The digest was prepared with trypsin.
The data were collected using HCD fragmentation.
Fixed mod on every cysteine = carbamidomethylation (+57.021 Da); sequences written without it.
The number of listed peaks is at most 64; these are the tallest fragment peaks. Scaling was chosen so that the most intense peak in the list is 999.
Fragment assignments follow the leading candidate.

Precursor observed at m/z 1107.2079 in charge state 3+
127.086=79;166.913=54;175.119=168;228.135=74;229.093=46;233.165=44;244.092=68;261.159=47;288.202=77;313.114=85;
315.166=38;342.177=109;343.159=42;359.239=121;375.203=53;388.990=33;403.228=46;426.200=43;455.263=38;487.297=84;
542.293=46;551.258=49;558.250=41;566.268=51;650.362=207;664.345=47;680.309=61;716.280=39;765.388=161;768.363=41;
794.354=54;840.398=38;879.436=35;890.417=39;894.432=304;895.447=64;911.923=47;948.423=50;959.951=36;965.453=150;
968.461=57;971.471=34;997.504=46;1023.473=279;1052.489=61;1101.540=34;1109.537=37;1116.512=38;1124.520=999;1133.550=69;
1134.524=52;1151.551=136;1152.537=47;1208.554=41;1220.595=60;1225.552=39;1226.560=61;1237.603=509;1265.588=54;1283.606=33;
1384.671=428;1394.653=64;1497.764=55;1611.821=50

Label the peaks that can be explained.
175.119 is y1; 288.202 is y2; 359.239 is y3; 487.297 is y4; 650.362 is y5; 765.388 is y6; 894.432 is y7; 1023.473 is y8; 1124.520 is y9; 1237.603 is y10; 1384.671 is y11; 1497.764 is y12; 315.166 is b3; 566.268 is b5; 680.309 is b6; 794.354 is b7; 965.453 is b8; 1052.489 is b9; 1151.551 is b10; 1265.588 is b11; 911.923 is b16++; 968.461 is b17++; 948.423 is b8-NH3; 1133.550 is b10-H2O; 1134.524 is b10-NH3; 959.951 is b17-NH3++; 228.135 is int VQ; 229.093 is int NN; 233.165 is int LF-CO; 244.092 is int NE; 261.159 is int LF; 342.177 is int VQN; 343.159 is int VNE; 375.203 is int NLF; 455.263 is int LNNL

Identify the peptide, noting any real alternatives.
#1 SVQNHNNK(carb)SVNESLNNLFITEEDYQALR, 0.99

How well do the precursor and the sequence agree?
The mass error is +4.6 ppm, as the calculated m/z is 1107.2028.

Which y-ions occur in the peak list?
y1, y2, y3, y4, y5, y6, y7, y8, y9, y10, y11 and y12.

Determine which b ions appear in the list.
b3, b5, b6, b7, b8, b9, b10, b11, b16 and b17.

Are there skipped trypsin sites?
It has none.